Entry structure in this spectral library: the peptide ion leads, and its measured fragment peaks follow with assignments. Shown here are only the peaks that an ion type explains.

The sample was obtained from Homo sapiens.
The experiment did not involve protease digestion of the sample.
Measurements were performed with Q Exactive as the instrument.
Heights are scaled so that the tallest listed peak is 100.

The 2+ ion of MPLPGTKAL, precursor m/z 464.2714
132.102 11 y1
201.105 7 a2
203.139 5 y2
229.100 8 b2
256.129 4 PGT internal
324.172 3 b3-18
331.234 3 y3
342.184 34 b3
384.224 15 PGTK internal
455.261 13 parent-18^2
489.304 4 y5
568.345 6 y6-18
586.356 100 y6
594.364 2 PLPGTK internal
699.437 13 y7
Chance of being right: 0.99

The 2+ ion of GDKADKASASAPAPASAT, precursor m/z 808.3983
141.102 3 AP-28 internal
169.097 9 AP internal
238.119 7 SAP-18 internal
256.129 8 SAP internal
260.124 4 y3-18
327.167 10 ASAP internal
337.186 6 APAP internal
428.214 8 y5-18
446.224 54 y5
487.214 3 b5
585.791 7 b13^2
614.315 17 y7
615.309 3 b6
669.835 7 b15^2
685.349 10 y8
748.871 6 b17^2
773.380 7 b8
799.885 6 parent-17^2
844.413 6 b9
931.455 10 b10
1002.485 47 b11
1142.583 6 a13
1152.555 8 b13-18
1170.572 100 b13
Chance of being right: 0.99

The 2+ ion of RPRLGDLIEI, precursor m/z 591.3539
243.134 2 y2-18
678.368 2 b6-17
695.396 10 b6
791.451 3 b7-17
893.564 2 a8
904.532 2 b8-17
921.557 4 b8
1022.609 2 a9
1025.593 2 y9
1033.578 2 b9-17
1050.600 11 b9
1181.698 100 parent
Chance of being right: 0.99